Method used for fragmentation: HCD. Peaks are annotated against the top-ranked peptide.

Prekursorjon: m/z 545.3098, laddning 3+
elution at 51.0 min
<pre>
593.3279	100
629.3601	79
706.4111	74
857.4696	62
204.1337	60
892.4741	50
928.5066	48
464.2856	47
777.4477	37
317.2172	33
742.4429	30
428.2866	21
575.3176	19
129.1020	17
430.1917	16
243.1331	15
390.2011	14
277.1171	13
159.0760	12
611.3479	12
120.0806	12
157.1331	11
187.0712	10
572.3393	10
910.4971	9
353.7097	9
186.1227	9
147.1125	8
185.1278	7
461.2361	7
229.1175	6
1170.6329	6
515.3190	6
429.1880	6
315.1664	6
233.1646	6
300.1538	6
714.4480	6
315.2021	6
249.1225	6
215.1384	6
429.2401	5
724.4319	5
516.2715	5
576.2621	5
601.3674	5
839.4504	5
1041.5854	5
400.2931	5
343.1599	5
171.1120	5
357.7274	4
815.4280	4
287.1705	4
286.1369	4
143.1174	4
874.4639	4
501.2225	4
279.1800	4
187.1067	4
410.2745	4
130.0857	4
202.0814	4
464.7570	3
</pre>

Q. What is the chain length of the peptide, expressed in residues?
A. Number of residues: 16.

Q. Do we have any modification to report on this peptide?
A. No, none to report.

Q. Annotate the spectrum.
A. 120.0806: imm F, 129.1020: y1-H2O, 130.0857: y1-NH3, 143.1174: int(GL-CO), 147.1125: y1, 157.1331: int(AL-CO), 159.0760: int(DA-CO), 171.1120: int(GL), 185.1278: int(AL), 186.1227: y2-H2O, 187.0712: int(DA), 187.1067: y2-NH3, 202.0814: int(SGG), 204.1337: y2, 215.1384: int(LE-CO), 229.1175: int(LD), 243.1331: int(LE), 249.1225: int(EF-CO), 277.1171: int(EF), 286.1369: int(GLD), 300.1538: int(LDA), 315.1664: int(ISGG), 315.2021: b3, 317.2172: y3, 343.1599: int(GGLD), 353.7097: y6^2, 390.2011: int(LEF), 400.2931: a4, 410.2745: b4-H2O, 428.2866: b4, 429.2401: b9^2, 461.2361: int(ALEF), 464.2856: y4, 464.7570: b10^2, 515.3190: b5, 572.3393: b6, 575.3176: y5-H2O, 593.3279: y5, 601.3674: a7, 611.3479: b7-H2O, 629.3601: b7, 706.4111: y6, 714.4480: a8, 724.4319: b8-H2O, 742.4429: b8, 777.4477: y7, 857.4696: b9, 874.4639: y8-H2O, 892.4741: y8, 910.4971: b10-H2O, 928.5066: b10, 1041.5854: b11, 1170.6329: b12

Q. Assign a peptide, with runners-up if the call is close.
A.
- KSVISGGLDALEFIGK | 99%

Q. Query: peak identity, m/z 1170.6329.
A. The peak at m/z 1170.6329 is the ion b12, which here means the first 12 residues (KSVISGGLDALE), charge 1+.